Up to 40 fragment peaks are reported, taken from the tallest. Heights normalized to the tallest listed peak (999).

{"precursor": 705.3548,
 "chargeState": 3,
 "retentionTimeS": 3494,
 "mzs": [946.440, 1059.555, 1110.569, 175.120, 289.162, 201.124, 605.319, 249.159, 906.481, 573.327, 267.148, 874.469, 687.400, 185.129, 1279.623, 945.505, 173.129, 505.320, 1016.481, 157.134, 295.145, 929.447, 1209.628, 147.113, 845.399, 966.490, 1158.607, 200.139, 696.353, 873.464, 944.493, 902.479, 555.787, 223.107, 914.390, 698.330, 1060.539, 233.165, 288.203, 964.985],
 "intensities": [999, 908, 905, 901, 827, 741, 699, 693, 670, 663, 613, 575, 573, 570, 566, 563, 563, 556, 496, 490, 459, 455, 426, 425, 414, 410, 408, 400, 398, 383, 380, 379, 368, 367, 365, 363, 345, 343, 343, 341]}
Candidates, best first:
1. IAETEKYPHVTFFFN[Deamidated]GGR, probability 85%
Mods: deamidation on N15; Precursor mass error: +7.4 ppm; Backbone bonds with an ion: 7 of 17; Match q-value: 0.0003; Protein: 2,3-bisphosphoglycerate-independent phosphoglycerate mutase (gpmI, A0ABY0U272); Position in protein: 327-344; Neutral mass: 2113.043 Da
What each peak is:
y8: 946.440
y1: 175.120
y3: 289.162
b2: 185.129
y11: 1279.623
a2: 157.134
y7: 845.399
y6: 698.330

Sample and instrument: The sample under study is from Maribacter sp. MAR_2009_72. Recorded for this sample: strain: MAR_2009_72 (DSM 29384); material: cells; medium: HaHa_100V with 0.3 g/L casamino acids; treatment: galactose; dose: 2 g/L; time: harvest at OD600 0.25. Digestion: trypsin. The fragmentation method was HCD, and the measurements were made on Q Exactive HF.